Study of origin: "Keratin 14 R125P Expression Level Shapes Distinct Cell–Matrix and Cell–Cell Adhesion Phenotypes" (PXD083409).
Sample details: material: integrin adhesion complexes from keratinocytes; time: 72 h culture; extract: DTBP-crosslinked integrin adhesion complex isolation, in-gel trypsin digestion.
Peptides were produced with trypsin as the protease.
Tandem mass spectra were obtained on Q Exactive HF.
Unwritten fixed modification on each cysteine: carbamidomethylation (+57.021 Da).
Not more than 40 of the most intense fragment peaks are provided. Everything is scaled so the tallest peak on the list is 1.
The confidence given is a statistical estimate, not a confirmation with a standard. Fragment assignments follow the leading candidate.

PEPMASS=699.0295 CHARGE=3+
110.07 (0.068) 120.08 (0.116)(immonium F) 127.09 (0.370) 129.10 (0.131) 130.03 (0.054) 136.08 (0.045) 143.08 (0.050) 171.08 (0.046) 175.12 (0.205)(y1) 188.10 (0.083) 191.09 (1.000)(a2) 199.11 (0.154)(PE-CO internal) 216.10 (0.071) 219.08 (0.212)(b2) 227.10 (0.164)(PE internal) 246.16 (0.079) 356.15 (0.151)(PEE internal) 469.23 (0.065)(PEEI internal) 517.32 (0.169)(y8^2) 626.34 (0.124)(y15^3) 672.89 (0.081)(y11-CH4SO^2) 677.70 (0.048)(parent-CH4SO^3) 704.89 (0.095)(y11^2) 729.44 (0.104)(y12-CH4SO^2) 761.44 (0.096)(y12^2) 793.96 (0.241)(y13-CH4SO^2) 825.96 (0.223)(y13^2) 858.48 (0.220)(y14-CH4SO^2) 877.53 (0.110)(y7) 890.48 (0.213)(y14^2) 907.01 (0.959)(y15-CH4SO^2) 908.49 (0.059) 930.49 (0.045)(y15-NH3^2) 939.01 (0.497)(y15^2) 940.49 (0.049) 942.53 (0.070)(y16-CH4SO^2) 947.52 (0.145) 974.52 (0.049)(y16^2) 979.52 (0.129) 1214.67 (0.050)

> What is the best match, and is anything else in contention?
M[Oxidation]APEEIIM[Oxidation]DRPFLFVVR (prob. 0.99)